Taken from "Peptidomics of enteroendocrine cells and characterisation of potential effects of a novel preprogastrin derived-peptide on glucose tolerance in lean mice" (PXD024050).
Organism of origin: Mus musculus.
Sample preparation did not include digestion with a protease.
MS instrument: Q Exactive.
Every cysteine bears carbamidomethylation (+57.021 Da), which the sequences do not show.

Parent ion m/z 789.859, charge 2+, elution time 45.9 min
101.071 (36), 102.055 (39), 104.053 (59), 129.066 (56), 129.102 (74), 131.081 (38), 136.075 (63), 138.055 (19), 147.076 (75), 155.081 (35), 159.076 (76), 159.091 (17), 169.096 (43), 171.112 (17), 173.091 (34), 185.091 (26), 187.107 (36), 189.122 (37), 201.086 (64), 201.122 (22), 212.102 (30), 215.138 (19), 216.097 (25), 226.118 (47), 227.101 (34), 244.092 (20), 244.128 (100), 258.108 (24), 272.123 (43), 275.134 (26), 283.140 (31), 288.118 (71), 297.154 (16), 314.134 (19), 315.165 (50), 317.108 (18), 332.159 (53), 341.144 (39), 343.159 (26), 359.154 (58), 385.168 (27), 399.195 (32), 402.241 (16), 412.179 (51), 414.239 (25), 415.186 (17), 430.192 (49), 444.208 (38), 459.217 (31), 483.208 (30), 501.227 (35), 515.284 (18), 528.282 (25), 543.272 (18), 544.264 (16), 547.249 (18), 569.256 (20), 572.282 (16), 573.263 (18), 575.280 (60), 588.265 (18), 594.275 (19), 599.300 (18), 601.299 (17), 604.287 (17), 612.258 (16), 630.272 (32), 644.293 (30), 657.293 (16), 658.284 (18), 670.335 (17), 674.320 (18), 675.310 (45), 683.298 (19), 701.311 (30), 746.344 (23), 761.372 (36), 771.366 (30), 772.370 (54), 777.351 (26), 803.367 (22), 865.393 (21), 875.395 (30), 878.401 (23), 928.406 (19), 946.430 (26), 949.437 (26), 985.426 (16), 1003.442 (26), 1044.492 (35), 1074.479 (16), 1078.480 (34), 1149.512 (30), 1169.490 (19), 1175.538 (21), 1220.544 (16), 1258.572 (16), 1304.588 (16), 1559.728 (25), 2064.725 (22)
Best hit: SAEAAAEATKNMEAGAG
Match probability: 99%
Close rivals: nothing close
Theoretical neutral mass: 1577.6992 Da | Backbone bonds with an ion: 13 of 16 | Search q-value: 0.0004 | Protein: Triokinase/FMN cyclase (Tkfc, Q8VC30) | Residues: 526-542 | Species: Mus musculus | Precursor neutral mass: 1577.703 Da
Labelled peaks: {"E immonium": 102.055, "M immonium": 104.053, "y2-H2O": 129.066, "a2": 131.081, "y2": 147.076, "b2": 159.076, "int EAG": 258.108, "int AEA": 272.123, "y4": 275.134, "b3": 288.118, "b4-H2O": 341.144, "int AEAA": 343.159, "b4": 359.154, "b5-H2O": 412.179, "b5": 430.192, "b6": 501.227, "b12^2+": 588.265, "b7-H2O": 612.258, "b7": 630.272, "b8-H2O": 683.298, "b8": 701.311, "y16^2+": 746.344, "y8": 777.351, "y9": 878.401, "y10": 949.437, "b11": 1044.492, "y11": 1078.480, "y12": 1149.512, "b12": 1175.538, "y13": 1220.544, "b13": 1304.588}